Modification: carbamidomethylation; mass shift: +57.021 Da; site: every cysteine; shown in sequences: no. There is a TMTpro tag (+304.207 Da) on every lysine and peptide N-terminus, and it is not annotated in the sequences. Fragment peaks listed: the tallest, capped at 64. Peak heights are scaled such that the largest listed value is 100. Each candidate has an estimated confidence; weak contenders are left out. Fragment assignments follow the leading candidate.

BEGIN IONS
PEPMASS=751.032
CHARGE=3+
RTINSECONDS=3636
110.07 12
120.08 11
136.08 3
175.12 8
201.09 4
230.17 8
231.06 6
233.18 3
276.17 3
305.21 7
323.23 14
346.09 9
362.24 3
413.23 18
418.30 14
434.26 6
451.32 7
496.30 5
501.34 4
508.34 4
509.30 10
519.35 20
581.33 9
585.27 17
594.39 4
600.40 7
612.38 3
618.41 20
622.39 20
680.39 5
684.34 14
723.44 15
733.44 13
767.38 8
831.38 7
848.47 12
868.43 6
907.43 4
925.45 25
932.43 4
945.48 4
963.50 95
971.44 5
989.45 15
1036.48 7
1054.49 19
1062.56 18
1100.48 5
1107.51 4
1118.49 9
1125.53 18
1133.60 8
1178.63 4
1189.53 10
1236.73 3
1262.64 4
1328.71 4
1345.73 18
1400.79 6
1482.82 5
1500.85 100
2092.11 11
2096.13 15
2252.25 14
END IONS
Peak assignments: 175.12 -> y1, 276.17 -> y2, 413.23 -> y3, 585.27 -> y5, 684.34 -> y6, 831.38 -> y7, 932.43 -> y8, 989.45 -> y9, 1118.49 -> y10, 1189.53 -> y11, 418.30 -> b1, 519.35 -> b2, 618.41 -> b3, 733.44 -> b4, 848.47 -> b5, 963.50 -> b6, 1062.56 -> b7, 1133.60 -> b8, 1262.64 -> b9, 767.38 -> y7-64, 868.43 -> y8-64, 925.45 -> y9-64, 971.44 -> y9-18, 1054.49 -> y10-64, 1100.48 -> y10-18, 1125.53 -> y11-64, 501.34 -> b2-18, 600.40 -> b3-18, 945.48 -> b6-18, 201.09 -> AE internal, 231.06 -> DD internal, 346.09 -> DDD internal, 110.07 -> immonium H, 305.21 -> cleaved tag
Peptide call: LTVDDDVAEGTM(ox)VGDHTR (0.99)
PTMs: oxidation on M12 | Monoisotopic mass: 2250.0759 Da | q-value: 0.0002 | Precursor neutral mass: 2250.074 Da

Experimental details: Organism: Rattus norvegicus. Conditions of this sample: material: hippocampus; time: young adult (8 weeks old at start); tmt mix: ethanol gavage and water gavage rats; fraction: 10. Digestion: trypsin. These spectra were measured on Q Exactive HF.